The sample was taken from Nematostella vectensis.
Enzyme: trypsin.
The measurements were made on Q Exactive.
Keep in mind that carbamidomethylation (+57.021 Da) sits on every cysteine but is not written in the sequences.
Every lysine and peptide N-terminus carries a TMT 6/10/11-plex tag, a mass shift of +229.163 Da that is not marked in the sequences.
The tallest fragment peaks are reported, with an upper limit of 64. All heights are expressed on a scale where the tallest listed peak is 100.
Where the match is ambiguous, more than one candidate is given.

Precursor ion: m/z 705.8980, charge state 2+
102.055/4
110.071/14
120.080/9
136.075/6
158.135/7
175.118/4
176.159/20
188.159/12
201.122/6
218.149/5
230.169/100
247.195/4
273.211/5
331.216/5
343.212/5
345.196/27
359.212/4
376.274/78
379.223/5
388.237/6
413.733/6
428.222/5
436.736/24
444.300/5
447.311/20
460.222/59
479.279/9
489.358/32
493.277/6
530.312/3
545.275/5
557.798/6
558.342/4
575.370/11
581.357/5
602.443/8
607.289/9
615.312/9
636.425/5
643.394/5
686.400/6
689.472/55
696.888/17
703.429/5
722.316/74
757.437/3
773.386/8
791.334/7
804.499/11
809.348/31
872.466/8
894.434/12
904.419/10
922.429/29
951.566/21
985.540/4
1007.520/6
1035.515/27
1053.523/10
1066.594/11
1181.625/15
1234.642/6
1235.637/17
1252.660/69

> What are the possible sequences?
DDFDSLLK
Match probability: 99%
Competing matches: none

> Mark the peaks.
120.080 immonium F | 201.122 int SL | 230.169 cleaved tag | 345.196 b1 | 376.274 y1 | 460.222 b2 | 489.358 y2 | 602.443 y3 | 607.289 b3 | 689.472 y4 | 696.888 p-18^2 | 722.316 b4 | 791.334 b5-18 | 804.499 y5 | 809.348 b5 | 894.434 a6 | 904.419 b6-18 | 922.429 b6 | 951.566 y6 | 1007.520 a7 | 1035.515 b7 | 1066.594 y7

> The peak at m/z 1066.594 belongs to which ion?
m/z 1066.594 is assigned as y7, that is, the last 7 residues (DFDSLLK), charge 1+.

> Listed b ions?
b1, b2, b3, b4, b5, b6 and b7.